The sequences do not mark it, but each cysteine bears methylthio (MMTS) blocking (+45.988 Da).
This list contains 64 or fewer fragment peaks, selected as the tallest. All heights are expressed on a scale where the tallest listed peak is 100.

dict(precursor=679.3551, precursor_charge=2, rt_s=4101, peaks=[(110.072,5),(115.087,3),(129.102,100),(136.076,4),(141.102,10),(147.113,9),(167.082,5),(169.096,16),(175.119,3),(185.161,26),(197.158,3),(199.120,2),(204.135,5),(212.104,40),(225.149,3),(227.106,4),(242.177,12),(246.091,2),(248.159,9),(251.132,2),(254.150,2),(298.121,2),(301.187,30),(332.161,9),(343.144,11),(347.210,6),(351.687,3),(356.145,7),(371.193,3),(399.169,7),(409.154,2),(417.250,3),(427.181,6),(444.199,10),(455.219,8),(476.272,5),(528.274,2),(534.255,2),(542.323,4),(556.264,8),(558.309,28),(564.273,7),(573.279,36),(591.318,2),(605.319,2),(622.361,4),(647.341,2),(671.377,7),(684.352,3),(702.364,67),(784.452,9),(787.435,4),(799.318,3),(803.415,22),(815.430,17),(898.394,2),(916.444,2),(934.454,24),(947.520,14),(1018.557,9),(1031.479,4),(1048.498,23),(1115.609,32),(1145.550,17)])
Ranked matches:
* LVPNMTPEEVTK: 99%
Elemental formula: C59H100N14O20S; Calculated mass: 1356.6959 Da; Bonds covered: 9 of 11; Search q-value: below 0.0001; Order not shown by the fragments: L1-V2, E9-V10
Fragment ions: {"147.11": "y_1+", "248.16": "y_2+", "476.27": "y_4+", "605.32": "y_5+", "702.36": "y_6+", "351.69": "y_6++", "803.42": "y_7+", "934.45": "y_8+", "1048.50": "y_9+", "1145.55": "y_10+", "573.28": "y_10++", "129.10": "y_1-H2O+", "684.35": "y_6-H2O+", "916.44": "y_8-H2O+", "1031.48": "y_9-NH3+", "564.27": "y_10-H2O++", "343.14": "internal PNM", "356.15": "internal PEE", "556.26": "internal PEEVT"}

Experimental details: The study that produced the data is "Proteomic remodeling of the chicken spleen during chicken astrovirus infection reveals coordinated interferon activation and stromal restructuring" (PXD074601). The sample was taken from Gallus gallus. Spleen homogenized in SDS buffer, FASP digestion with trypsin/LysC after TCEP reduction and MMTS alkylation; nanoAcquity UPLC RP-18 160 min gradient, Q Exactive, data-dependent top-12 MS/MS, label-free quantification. Conditions of this sample: strain: specific-pathogen-free White Leghorn; material: spleen; time: 4 days post-infection. The proteins had been digested by trypsin. Instrument for these spectra: Q Exactive.